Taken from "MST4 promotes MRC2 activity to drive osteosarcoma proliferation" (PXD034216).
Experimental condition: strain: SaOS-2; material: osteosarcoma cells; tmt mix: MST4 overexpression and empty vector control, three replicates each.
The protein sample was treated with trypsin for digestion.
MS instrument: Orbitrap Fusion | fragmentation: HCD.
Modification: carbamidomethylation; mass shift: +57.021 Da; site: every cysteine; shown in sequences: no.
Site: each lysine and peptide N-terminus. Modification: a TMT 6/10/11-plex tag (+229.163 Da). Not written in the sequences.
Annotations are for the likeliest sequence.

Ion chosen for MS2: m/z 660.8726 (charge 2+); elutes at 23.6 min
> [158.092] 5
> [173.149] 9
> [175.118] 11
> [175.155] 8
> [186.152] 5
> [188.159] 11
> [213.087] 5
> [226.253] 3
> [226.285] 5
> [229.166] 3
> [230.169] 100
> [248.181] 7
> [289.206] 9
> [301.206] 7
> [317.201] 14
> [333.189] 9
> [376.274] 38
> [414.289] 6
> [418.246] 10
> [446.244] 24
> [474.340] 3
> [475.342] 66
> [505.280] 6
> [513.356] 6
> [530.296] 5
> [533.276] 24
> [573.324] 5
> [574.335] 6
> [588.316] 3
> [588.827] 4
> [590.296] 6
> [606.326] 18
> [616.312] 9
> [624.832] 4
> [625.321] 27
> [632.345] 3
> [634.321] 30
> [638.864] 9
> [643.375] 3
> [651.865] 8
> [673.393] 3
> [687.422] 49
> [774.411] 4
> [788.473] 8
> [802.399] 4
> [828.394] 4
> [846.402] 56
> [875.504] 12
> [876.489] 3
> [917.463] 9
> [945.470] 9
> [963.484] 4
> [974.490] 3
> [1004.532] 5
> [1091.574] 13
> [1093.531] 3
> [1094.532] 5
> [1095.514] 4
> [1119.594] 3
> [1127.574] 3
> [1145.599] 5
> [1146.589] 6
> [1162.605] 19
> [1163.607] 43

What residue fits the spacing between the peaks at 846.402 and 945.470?
For a gap of 99.068, the match is valine (V), with residue mass 99.068.

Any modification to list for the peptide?
None to report.

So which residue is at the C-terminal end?
Lysine (K)

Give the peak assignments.
376.274 is y1 +K; 475.342 is y2 +V; 687.422 is y4 +PD; 788.473 is y5 +T; 875.504 is y6 +S; 1004.532 is y7 +E; 317.201 is b1 +S; 446.244 is b2 +E; 533.276 is b3 +S; 634.321 is b4 +T; 846.402 is b6 +PD; 945.470 is b7 +V; 616.312 is b4-H2O; 828.394 is b6-H2O; 289.206 is a1; 418.246 is a2; 505.280 is a3; 606.326 is a4; 651.865 is precursor-H2O++; 213.087 is PD internal; 230.169 is intact tag

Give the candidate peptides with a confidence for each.
SESTPDVK, very strong

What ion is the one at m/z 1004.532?
The identity of the m/z 1004.532 peak is y7: the last 7 residues (ESTPDVK), charge 1+.

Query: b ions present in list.
b1, b2, b3, b4, b6 and b7.

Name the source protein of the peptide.
Ubiquitin carboxyl-terminal hydrolase 53 (USP53, Q70EK8), residues 940 to 947.

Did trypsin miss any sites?
No missed cleavages.